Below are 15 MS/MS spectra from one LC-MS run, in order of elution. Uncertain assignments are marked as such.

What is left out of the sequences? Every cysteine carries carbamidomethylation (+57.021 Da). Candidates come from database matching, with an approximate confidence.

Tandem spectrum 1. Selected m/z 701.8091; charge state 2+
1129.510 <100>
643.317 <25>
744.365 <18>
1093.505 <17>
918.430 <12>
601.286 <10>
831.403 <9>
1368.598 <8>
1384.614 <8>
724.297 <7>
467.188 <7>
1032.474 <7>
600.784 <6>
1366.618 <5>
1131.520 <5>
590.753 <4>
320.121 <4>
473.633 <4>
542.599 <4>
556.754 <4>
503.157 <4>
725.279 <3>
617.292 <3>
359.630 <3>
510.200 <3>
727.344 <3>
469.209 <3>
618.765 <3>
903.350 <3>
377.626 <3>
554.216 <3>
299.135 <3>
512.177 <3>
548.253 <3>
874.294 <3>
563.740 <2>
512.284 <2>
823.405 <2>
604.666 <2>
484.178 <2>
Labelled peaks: {"299.14": "internal-PNS", "467.19": "b5-H2O", "554.22": "b6-H2O", "556.75": "y10-NH3++", "600.78": "y11++", "643.32": "y5", "727.34": "y6-NH3", "744.37": "y6", "831.40": "y7", "918.43": "y8", "1032.47": "y9"}
Rank 1: SDAPNSSTPNQER
Assignment confidence: near certain
Matched intensity: 30% | Bond coverage: 6 of 12 | Residues whose order the peaks leave open: S1-D2, A3-P4, P9-R13

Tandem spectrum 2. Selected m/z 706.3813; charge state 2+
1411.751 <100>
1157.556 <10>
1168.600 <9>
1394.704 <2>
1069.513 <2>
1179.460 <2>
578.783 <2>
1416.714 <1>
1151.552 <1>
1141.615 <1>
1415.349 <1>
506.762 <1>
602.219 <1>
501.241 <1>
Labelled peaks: {"1069.51": "b10", "1151.55": "b11-NH3", "1168.60": "b11", "1411.75": "parent"}
Rank 1: KKGVNPDSNEVPK
Assignment confidence: toss-up

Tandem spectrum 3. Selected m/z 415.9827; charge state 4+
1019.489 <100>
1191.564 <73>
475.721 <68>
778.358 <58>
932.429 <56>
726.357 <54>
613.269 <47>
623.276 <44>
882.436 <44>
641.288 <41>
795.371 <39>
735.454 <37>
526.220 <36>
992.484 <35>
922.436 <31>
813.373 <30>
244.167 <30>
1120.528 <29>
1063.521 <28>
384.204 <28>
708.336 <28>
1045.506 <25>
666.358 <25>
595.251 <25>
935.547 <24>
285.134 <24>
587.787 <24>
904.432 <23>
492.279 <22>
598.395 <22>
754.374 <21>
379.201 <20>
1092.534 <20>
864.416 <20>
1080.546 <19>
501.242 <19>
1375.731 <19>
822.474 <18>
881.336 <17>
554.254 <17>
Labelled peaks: {"244.17": "y2", "598.40": "y5", "708.34": "b7-H2O", "735.45": "y6", "1045.51": "b10-H2O", "1063.52": "b10", "1375.73": "y12"}
Rank 1: IATHSESLSHLQIPK
Assignment confidence: very likely
Matched intensity: 14% | Bond coverage: 4 of 14 | Residues whose order the peaks leave open: I1-T3, H4-S9, L11-I13, P14-K15

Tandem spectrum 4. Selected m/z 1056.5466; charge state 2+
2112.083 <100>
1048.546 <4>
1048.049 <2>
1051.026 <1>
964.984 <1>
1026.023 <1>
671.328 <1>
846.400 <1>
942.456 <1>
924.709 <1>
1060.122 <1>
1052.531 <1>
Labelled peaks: {"846.40": "b8", "942.46": "b9-NH3", "1052.53": "y9", "2112.08": "parent"}
Rank 1: LANNVGYNLTGSYLNEKNK
Assignment confidence: toss-up

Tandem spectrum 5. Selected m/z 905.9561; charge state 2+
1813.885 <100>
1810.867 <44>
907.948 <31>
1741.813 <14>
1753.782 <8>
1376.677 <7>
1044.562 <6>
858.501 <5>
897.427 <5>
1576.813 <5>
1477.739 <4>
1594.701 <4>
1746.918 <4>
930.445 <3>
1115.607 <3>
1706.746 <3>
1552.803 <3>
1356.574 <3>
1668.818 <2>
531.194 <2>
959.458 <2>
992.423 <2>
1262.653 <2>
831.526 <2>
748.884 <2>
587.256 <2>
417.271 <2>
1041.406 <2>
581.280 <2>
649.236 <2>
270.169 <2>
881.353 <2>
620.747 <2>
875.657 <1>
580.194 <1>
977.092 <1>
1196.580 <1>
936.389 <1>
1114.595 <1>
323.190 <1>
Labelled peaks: {"858.50": "y7", "897.43": "parent-NH3++", "936.39": "b9-NH3", "1044.56": "y9", "1115.61": "y10", "1262.65": "y11", "1376.68": "y12", "1477.74": "y13", "1576.81": "y14"}
Rank 1: YAVTNM(ox)ADASELILQR
Assignment confidence: very likely
Matched intensity: 13% | Bond coverage: 7 of 15 | Residues whose order the peaks leave open: Y1-A2, D8-A9, S10-R16

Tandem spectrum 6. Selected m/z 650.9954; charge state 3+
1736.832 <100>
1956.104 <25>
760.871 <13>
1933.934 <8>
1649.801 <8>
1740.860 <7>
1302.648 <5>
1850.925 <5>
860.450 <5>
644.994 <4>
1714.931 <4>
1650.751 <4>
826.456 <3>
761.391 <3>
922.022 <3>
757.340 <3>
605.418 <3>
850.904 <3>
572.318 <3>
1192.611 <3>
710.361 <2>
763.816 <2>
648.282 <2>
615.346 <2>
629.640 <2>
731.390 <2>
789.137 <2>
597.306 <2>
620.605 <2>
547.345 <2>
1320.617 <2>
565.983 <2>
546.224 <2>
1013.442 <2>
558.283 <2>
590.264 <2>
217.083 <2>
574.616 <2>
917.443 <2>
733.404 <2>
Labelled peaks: {"644.99": "parent-H2O+++", "710.36": "y11++", "760.87": "y12++", "860.45": "y6", "1302.65": "y10-H2O", "1320.62": "y10", "1649.80": "y13", "1736.83": "y14"}
Rank 1: TISETVETTEEWIEKR
Assignment confidence: very likely
Matched intensity: 55% | Bond coverage: 6 of 15 | Residues whose order the peaks leave open: T1-I2, E7-E10, E11-R16

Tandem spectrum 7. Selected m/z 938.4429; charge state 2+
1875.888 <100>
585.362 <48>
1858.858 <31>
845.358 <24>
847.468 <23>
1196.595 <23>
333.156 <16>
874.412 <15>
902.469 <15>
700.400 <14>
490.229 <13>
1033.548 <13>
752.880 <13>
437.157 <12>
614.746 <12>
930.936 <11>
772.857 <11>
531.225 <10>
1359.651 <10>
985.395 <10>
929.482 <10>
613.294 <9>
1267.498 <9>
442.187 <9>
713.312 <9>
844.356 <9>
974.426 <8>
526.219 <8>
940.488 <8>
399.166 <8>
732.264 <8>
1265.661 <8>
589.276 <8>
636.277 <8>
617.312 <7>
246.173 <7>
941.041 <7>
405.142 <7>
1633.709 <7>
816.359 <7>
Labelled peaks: {"585.36": "y5", "700.40": "y6", "772.86": "y13++", "816.36": "a7", "844.36": "b7", "847.47": "y7", "1875.89": "parent"}
Rank 1: MISGEYYNAFDPELVK
Assignment confidence: very likely
Matched intensity: 36% | Bond coverage: 5 of 15 | Residues whose order the peaks leave open: M1-S3, G4-Y7, N8-A9, P12-K16

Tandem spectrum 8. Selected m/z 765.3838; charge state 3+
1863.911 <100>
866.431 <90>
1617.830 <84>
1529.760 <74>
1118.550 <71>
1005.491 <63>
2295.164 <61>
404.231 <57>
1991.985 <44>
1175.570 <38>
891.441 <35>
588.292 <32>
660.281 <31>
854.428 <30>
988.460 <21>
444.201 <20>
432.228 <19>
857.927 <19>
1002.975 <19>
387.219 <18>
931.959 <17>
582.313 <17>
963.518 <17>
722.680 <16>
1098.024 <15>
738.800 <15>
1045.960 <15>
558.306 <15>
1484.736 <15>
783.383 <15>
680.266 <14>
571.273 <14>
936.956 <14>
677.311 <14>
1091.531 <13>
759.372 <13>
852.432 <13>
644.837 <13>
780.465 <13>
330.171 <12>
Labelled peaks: {"404.23": "a4", "432.23": "b4", "588.29": "y11++", "644.84": "y12++", "660.28": "b6-NH3", "677.31": "b6", "759.37": "parent-H2O+++", "857.93": "y16-NH3++", "866.43": "y16++", "931.96": "y17++", "988.46": "b9-H2O", "1005.49": "y18++", "1118.55": "y10", "1175.57": "y11", "1617.83": "y15", "1991.99": "y18-H2O"}
Rank 1: LGNFMNSEIIGHETTSAFGIR
Assignment confidence: very likely
Matched intensity: 52% | Bond coverage: 7 of 20 | Residues whose order the peaks leave open: L1-N3, S7-I9, H12-R21

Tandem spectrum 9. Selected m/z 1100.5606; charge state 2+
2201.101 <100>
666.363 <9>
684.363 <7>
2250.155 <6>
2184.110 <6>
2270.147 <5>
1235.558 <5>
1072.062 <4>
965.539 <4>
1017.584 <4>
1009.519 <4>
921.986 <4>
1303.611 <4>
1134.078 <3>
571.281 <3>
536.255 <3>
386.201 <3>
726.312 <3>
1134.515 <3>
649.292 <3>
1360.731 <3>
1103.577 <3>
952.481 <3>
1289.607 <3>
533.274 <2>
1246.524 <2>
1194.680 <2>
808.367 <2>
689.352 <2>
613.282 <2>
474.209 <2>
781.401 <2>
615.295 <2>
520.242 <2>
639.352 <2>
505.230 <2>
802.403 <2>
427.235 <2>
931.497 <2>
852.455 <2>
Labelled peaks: {"427.24": "b5", "571.28": "b7", "613.28": "y5", "666.36": "b8-H2O", "684.36": "b8", "726.31": "y6-H2O", "781.40": "b9", "965.54": "b11", "1235.56": "y11", "1289.61": "y12-NH3"}
Rank 1: LAGGQGSLPLAGTAVYMTSYSR
Assignment confidence: toss-up

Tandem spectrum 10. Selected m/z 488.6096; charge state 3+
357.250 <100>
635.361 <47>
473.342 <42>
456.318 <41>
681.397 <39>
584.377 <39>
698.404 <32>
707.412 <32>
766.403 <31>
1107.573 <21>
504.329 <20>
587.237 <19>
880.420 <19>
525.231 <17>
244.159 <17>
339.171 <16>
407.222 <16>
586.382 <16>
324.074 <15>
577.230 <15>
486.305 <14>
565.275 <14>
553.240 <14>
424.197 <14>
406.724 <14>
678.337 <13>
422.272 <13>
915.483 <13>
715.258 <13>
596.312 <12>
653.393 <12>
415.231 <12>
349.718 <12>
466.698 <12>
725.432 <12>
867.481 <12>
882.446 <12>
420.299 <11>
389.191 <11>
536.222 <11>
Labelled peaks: {"349.72": "b6++", "357.25": "y3", "406.72": "b7-NH3++", "415.23": "b7++", "456.32": "b4", "486.31": "y4-H2O", "584.38": "b5", "635.36": "y5", "681.40": "b6-NH3", "766.40": "y6", "1107.57": "b9"}
Rank 1: KLTLQNMMFPLK
Assignment confidence: very likely
Matched intensity: 44% | Bond coverage: 5 of 11 | Residues whose order the peaks leave open: K1-L4, M8-F9, P10-K12

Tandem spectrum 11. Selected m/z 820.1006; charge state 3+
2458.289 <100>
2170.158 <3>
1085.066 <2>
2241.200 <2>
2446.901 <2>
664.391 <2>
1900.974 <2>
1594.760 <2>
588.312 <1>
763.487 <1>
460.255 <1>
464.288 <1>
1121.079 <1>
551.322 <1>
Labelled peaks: {"460.26": "b5", "464.29": "y4", "551.32": "y5", "664.39": "y6", "1085.07": "y19++", "1594.76": "b14", "2458.29": "parent"}
Rank 1: AFAGLVDKEKDYQETVISGFLK
Assignment confidence: very likely
Matched intensity: 90% | Bond coverage: 6 of 21 | Residues whose order the peaks leave open: A1-A3, G4-L5, V6-E14, T15-V16, G19-K22

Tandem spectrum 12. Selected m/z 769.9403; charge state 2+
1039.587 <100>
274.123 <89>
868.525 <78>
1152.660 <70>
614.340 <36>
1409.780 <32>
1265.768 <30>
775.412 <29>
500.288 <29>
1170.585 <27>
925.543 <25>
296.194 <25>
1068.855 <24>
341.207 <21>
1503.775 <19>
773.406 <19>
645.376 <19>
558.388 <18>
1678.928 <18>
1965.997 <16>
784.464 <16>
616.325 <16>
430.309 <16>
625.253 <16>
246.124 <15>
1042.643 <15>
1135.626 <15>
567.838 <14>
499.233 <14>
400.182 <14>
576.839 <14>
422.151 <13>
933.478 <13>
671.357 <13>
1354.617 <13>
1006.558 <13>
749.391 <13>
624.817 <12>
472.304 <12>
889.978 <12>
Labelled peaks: {"246.12": "a2", "274.12": "b2", "430.31": "y4", "500.29": "b4", "576.84": "y11++", "614.34": "b5", "671.36": "b6", "868.53": "y8", "925.54": "y9", "1039.59": "y10", "1135.63": "y11-NH3", "1152.66": "y11", "1265.77": "y12"}
Rank 1: ICIINGPNLNLLGK
Assignment confidence: very likely
Matched intensity: 53% | Bond coverage: 6 of 13 | Residues whose order the peaks leave open: I1-C2, P7-N10, L11-K14

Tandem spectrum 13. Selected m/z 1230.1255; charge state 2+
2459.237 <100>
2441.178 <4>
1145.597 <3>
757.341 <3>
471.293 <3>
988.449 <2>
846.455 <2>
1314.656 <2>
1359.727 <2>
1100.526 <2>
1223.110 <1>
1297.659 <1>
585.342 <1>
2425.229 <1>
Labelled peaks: {"471.29": "y4", "585.34": "y5", "757.34": "b9", "846.46": "y7", "1100.53": "b12", "1145.60": "y10", "1314.66": "b14", "1359.73": "y12", "2459.24": "parent"}
Rank 1: GADASGAQVETITIADLNFNPNLK
Assignment confidence: very likely
Matched intensity: 93% | Bond coverage: 6 of 23 | Residues whose order the peaks leave open: G1-V9, E10-I12, T13-I14, A15-L17, N18-F19, P21-K24

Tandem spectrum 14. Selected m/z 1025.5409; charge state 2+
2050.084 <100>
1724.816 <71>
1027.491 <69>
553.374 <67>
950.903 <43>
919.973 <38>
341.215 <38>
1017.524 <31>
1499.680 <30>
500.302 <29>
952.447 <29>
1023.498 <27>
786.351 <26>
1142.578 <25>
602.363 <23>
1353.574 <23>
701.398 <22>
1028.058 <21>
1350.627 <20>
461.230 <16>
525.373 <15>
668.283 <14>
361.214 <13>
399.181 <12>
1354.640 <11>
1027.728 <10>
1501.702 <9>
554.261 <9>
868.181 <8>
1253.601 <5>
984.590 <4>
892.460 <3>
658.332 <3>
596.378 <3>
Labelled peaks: {"341.22": "internal-LNI", "361.21": "y3", "525.37": "a5", "553.37": "b5", "952.45": "y9", "1253.60": "y12", "1350.63": "y13", "1724.82": "y16"}
Rank 1: LVLNIFPSVDTGTCATSVR
Assignment confidence: very likely
Matched intensity: 30% | Bond coverage: 6 of 18 | Residues whose order the peaks leave open: L1-L3, N4-I5, S8-D10, T11-T16, S17-R19

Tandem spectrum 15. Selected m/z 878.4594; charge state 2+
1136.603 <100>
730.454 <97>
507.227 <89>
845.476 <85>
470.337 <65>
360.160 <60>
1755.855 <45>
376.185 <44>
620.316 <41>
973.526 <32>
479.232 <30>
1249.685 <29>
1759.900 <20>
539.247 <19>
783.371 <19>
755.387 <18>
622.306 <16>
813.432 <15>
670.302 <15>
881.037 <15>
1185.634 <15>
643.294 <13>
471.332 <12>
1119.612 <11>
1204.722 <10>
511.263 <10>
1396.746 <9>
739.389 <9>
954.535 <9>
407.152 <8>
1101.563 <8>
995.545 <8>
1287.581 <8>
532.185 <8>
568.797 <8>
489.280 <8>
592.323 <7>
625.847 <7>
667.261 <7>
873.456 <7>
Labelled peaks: {"360.16": "b3", "376.19": "internal-IDF", "470.34": "y4", "479.23": "a4", "507.23": "b4", "539.25": "internal-DFIY", "568.80": "y9++", "620.32": "b5", "730.45": "y6", "783.37": "b6", "845.48": "y7", "973.53": "y8", "1136.60": "y9", "1249.69": "y10", "1396.75": "y11"}
Rank 1: MIDFIYQDPYPILK
Assignment confidence: near certain
Matched intensity: 70% | Bond coverage: 7 of 13 | Residues whose order the peaks leave open: M1-D3, P9-Y10, P11-K14

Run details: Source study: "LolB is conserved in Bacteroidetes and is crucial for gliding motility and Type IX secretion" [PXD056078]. Sample origin: Flavobacterium johnsoniae. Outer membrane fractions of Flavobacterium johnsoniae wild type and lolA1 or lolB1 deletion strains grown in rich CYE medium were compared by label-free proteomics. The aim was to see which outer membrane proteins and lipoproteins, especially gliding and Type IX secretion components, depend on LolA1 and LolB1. For digestion, trypsin was used. Spectra were acquired on timsTOF Pro.